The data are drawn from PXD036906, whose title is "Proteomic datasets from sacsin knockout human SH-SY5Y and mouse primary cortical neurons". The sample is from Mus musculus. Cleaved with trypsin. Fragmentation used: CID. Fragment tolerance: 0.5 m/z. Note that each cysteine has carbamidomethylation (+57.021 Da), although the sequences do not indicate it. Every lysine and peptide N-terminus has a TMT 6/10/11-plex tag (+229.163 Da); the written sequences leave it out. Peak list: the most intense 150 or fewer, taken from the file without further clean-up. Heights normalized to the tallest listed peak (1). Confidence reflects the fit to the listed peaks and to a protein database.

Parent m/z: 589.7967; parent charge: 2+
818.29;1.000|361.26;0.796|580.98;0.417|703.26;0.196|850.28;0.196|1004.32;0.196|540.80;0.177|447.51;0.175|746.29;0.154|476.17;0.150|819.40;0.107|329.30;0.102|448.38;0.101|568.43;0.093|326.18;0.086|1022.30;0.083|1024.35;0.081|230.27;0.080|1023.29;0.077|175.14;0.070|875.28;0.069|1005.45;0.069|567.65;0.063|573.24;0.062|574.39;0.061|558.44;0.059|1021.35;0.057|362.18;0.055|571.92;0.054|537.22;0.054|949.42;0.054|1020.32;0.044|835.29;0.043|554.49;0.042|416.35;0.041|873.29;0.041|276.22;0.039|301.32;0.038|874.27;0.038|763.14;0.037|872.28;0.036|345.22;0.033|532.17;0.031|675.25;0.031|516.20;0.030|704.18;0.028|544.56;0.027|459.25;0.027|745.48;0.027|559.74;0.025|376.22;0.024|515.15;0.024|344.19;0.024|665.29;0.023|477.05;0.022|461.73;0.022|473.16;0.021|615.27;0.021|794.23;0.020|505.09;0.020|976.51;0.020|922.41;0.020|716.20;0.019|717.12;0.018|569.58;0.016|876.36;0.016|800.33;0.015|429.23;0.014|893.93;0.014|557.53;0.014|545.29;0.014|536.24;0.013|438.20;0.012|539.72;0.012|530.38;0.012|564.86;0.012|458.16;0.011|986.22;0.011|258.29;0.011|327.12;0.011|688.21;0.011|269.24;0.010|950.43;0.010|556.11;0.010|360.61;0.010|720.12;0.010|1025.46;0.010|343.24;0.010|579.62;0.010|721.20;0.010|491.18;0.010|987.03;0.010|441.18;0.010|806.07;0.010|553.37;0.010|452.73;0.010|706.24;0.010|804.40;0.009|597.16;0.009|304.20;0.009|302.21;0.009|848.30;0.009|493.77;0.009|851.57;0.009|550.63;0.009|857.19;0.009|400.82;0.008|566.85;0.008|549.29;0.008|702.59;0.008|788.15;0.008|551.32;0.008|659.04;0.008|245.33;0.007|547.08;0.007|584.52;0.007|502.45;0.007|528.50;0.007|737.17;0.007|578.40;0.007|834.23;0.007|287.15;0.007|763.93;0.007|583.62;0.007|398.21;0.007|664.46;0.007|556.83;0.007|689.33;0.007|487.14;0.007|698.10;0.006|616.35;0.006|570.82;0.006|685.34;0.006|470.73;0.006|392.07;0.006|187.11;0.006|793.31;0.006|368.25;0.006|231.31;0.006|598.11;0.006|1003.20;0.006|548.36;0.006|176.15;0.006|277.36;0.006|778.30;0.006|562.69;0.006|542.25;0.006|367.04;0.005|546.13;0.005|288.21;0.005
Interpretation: VSGTEDGER (99%)
Mods: only the fixed ones; Calculated mass: 1177.5778 Da; Backbone bonds with an ion: 7 of 8; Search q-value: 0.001; Protein: Somatostatin receptor type 2 (Sstr2, P30875); Position in protein: 332-340; Stretches of unproven order: T4-E5
Annotated peaks:
| m/z | ion |
|---|---|
| 175.14 | y1 |
| 301.32 | a1 |
| 329.30 | b1 |
| 344.19 | y3-17 |
| 361.26 | y3 |
| 362.18 | y3 iso1 |
| 416.35 | b2 |
| 473.16 | b3 |
| 476.17 | y4 |
| 477.05 | y4 iso1 |
| 580.98 | p-18^2 |
| 703.26 | b5 |
| 704.18 | b5 iso1 |
| 746.29 | y7-17 |
| 763.14 | y7 |
| 818.29 | b6 |
| 819.40 | b6 iso1 |
| 850.28 | y8 |
| 875.28 | b7 |
| 876.36 | b7 iso1 |
| 1004.32 | b8 |
| 1005.45 | b8 iso1 |